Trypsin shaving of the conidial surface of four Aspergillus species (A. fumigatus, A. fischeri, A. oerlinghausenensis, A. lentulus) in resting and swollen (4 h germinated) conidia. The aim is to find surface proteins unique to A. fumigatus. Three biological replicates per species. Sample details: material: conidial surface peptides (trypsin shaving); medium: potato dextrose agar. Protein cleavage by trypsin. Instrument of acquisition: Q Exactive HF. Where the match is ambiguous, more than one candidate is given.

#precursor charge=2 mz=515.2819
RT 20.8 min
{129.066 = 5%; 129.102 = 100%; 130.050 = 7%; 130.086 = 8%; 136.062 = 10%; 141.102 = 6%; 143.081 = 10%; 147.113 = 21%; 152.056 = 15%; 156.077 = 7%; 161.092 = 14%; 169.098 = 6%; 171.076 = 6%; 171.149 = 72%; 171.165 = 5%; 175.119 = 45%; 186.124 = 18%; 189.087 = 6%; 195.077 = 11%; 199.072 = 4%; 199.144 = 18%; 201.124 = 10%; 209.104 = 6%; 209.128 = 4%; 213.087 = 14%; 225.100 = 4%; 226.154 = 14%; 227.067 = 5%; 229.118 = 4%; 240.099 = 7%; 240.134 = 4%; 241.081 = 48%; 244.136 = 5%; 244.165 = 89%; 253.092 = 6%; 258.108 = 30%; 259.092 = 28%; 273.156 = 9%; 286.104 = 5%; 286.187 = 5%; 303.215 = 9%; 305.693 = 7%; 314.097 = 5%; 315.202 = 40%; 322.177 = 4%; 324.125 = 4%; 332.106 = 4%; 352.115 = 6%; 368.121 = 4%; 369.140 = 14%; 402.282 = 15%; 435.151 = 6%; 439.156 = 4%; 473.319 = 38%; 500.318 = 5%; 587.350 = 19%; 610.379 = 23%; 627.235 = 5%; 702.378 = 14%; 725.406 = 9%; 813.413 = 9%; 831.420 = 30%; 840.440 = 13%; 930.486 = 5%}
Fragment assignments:
- 147.113: y1
- 315.202: y3
- 500.318: y5
- 587.350: y6
- 702.378: y7
- 831.420: y8
- 930.486: y9
- 199.144: b2
- 129.102: y1-H2O
- 130.086: y1-NH3
- 201.124: y2-NH3
- 813.413: y8-H2O
- 171.149: a2
- 273.156: internal-SGK
- 314.097: internal-EDS-H2O
- 332.106: internal-EDS
Proposed sequence: VVEDSGKPAK (0.98)
PTMs: none
Theoretical neutral mass: 1028.5502 Da
Error: -0.9 ppm
Cleavages seen: 7 of 9
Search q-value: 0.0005
Observed mass: 1028.549 Da
Cleavage: one end was not made by the enzyme